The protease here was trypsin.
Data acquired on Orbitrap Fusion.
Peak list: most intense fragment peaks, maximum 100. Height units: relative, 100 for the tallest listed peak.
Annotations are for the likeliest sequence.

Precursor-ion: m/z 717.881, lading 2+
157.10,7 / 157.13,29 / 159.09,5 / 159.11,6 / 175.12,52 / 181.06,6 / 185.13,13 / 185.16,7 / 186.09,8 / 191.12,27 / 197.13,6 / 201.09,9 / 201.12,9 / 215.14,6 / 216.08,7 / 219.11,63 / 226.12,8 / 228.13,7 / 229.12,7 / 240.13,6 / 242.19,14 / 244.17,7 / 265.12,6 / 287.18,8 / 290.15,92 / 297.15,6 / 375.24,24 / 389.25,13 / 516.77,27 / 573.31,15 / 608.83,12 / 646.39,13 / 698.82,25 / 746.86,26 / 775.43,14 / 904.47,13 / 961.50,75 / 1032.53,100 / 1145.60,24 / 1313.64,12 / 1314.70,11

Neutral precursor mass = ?
First m/z − 1.00728, then × 2: 1433.747 Da.

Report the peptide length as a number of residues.
13 residues long.

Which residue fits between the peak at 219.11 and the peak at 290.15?
Taking the difference yields 71.04, in agreement with alanine (A), residue mass 71.04.

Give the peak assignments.
y1 +R = 175.12, y3 +IT = 389.25, y5 +KE = 646.39, y6 +E = 775.43, y7 +E = 904.47, y8 +G = 961.50, y9 +A = 1032.53, y9 2+ = 516.77, y10 +I = 1145.60, y10 2+ = 573.31, y11 2+ +A = 608.83, b2 +FA = 219.11, b3 +A = 290.15, a2 = 191.12, int(AI-CO) = 157.13, int(AI) = 185.13, int(IT-H2O) = 197.13, int(IT) = 215.14

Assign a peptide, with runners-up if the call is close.
1) FAAIAGEEKEITR [firm]